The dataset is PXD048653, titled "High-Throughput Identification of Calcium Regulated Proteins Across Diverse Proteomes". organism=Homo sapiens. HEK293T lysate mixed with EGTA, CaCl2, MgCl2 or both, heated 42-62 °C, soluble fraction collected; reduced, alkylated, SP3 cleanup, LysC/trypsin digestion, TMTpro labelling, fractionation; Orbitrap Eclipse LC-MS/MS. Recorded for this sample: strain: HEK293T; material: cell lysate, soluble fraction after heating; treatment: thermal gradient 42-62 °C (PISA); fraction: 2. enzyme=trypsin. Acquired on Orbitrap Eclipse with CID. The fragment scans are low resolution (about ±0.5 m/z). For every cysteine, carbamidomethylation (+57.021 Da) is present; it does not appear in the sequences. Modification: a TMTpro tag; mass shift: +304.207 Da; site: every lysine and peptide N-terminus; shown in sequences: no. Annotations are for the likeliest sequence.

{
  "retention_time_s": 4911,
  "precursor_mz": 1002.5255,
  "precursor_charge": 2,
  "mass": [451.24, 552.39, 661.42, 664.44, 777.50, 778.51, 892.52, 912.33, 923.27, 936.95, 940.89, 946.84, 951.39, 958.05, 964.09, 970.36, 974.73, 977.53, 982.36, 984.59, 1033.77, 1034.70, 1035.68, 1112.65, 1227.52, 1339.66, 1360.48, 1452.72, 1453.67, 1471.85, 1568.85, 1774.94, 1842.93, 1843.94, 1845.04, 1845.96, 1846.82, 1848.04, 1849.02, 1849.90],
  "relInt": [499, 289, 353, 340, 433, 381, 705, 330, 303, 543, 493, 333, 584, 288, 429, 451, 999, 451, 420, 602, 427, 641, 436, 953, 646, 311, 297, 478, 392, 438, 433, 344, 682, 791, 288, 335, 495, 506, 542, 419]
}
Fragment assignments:
ion	m/z
y1	451.24
y2	552.39
y7	1112.65
y8	1227.52
y10	1471.85
b4	777.50
b5	892.52
b9	1339.66
b10	1452.72
b10 13C	1453.67
Shortlist: {"LDEDDSCSLLTK": "99%"}
Mods: only the fixed ones
Molecular formula: C72[13C]14H144N16[15N]4O31S
Calculated mass: 2003.0378 Da
Error: -0.7 ppm
Intensity explained: 27%
Bond coverage: 6 of 11
Organism: Homo sapiens
Measured neutral mass: 2003.036 Da